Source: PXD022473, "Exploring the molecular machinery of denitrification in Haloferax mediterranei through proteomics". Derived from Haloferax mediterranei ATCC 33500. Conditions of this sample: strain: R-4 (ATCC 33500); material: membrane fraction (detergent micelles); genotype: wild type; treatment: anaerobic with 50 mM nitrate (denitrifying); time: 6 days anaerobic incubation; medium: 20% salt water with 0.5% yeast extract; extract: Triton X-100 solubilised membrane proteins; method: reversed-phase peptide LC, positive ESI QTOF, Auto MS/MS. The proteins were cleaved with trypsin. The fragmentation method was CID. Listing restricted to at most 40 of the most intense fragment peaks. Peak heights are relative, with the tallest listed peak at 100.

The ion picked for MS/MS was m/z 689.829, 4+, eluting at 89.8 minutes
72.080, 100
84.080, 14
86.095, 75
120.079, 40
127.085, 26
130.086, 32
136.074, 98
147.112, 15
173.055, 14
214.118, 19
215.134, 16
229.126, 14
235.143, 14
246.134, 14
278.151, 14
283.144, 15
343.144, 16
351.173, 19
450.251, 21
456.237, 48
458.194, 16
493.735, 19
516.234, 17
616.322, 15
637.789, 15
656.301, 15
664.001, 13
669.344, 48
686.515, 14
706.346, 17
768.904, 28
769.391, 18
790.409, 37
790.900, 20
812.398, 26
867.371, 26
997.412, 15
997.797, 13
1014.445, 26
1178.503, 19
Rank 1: VNHVMNGDFYPGGMLGGVVYK[+43.0058]EAMK
Confidence: 0.25
Peaks accounted for: imm V at 72.080, imm K-NH3 at 84.080, imm L/I at 86.095, imm F at 120.079, y1-NH3 at 130.086, imm Y at 136.074, y1 at 147.112, GD internal at 173.055, b2 at 214.118, y2 at 278.151, PGGM internal at 343.144, b3 at 351.173, b4 at 450.251, y7 2+ at 456.237, b11 2+ at 637.789, y15 2+ at 790.409, y6 at 812.398, b8 at 867.371, b9-NH3 at 997.412, b9 at 1014.445